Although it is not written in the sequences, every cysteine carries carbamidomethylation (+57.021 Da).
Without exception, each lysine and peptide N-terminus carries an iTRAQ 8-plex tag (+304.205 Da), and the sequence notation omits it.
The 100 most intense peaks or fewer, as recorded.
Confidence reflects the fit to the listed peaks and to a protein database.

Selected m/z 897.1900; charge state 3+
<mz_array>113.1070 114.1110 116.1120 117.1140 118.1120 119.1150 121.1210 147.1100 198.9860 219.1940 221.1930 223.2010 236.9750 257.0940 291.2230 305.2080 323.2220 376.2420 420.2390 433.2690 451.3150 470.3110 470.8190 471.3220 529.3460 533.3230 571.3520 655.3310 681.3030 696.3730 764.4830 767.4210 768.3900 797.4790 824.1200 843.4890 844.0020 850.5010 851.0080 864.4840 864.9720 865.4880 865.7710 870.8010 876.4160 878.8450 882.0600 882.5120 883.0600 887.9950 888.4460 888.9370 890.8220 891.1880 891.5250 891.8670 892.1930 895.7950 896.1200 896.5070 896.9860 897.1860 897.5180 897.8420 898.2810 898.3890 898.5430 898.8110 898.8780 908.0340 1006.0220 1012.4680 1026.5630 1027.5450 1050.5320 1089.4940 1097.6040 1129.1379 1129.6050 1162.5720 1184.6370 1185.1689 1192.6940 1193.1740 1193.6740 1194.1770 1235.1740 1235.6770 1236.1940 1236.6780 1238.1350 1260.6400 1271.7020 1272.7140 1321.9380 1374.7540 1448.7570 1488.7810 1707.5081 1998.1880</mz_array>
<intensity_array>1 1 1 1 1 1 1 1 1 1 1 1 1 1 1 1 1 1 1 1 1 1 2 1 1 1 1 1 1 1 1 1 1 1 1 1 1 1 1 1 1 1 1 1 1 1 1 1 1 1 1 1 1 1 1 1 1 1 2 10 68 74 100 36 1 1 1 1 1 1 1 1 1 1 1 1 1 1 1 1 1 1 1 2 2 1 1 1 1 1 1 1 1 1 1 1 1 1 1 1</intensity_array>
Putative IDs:
* QTVEIDGDFLVLDGKK (90%)
Molecular formula: C100[13C]21H201N28[15N]3O36 | Monoisotopic mass: 2688.5466 Da | Organism: Phaeodactylum tricornutum | Measured neutral mass: 2688.548 Da | Residues the ladder does not order: T2-I5, G7-D8, F9-D13, G14-K15
Matched peaks: 897.5180 is p^3 isotope; 897.1860 is p^3; 470.8190 is y3^2; 451.3150 is y1; 891.8670 is p-18^3 2nd isotope; 891.5250 is p-18^3 isotope; 1129.1379 is y15^2; 850.5010 is y10^2; 891.1880 is p-18^3; 764.4830 is y8^2; 305.2080 is cleaved tag; 114.1110 is reporter ion; 471.3220 is y3^2 isotope; 433.2690 is b1; 113.1070 is reporter ion; 121.1210 is reporter ion; 119.1150 is reporter ion; 851.0080 is y10^2 isotope; 1162.5720 is b8; 908.0340 is y11^2; 118.1120 is reporter ion; 116.1120 is reporter ion; 117.1140 is reporter ion

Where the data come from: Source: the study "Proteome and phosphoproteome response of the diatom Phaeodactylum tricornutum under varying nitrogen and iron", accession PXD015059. Species sampled: Phaeodactylum tricornutum. For digestion, trypsin was used. Measured on LTQ Orbitrap Velos.